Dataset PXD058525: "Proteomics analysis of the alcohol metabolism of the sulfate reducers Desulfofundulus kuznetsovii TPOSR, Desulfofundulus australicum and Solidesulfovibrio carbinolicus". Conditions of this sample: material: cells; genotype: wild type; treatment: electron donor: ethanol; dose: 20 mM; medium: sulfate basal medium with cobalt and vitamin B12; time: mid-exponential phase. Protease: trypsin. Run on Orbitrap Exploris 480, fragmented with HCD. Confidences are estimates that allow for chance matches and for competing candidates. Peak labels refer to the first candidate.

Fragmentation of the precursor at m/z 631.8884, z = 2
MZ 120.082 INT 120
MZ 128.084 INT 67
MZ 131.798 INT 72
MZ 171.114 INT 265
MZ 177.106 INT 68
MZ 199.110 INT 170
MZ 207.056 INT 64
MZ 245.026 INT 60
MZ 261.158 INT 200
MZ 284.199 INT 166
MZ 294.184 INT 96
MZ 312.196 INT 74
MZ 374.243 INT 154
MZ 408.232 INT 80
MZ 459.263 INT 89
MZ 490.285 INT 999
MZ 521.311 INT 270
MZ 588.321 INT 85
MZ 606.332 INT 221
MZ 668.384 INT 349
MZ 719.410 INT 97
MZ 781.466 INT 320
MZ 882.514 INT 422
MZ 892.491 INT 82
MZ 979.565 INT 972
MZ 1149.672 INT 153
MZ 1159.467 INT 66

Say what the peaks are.
y2 (261.158), y3 (374.243), y4 (521.311), y5 (668.384), y6 (781.466), y7 (882.514), y8 (979.565), y8^2 (490.285), y10 (1149.672), b2 (171.114), b3 (284.199), internal-PT (199.110), internal-LPT-H2O (294.184), internal-LPT (312.196), internal-LFF (408.232), internal-PTLF (459.263), internal-PTLFF (606.332), Imm-F (120.082)

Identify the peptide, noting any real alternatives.
LGLPTLFFINK (confidence 90%)